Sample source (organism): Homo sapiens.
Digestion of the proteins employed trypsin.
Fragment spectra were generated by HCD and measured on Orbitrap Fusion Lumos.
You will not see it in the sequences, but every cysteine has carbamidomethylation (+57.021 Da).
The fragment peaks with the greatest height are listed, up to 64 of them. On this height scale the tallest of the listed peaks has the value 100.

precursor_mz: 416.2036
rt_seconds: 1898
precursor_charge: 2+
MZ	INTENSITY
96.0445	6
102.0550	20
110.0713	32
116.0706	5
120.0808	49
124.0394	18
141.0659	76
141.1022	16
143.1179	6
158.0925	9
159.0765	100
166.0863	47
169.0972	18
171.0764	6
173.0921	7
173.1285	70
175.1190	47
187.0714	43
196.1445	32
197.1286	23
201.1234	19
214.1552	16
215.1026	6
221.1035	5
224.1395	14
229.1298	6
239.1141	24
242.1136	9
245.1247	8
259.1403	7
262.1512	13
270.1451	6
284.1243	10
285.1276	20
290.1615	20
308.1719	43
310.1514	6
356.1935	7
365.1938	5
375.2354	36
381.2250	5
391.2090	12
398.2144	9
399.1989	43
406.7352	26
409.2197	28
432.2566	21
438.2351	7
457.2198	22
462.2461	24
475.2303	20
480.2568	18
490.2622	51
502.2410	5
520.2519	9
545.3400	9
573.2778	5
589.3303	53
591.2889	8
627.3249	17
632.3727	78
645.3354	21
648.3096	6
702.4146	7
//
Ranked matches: no reliable match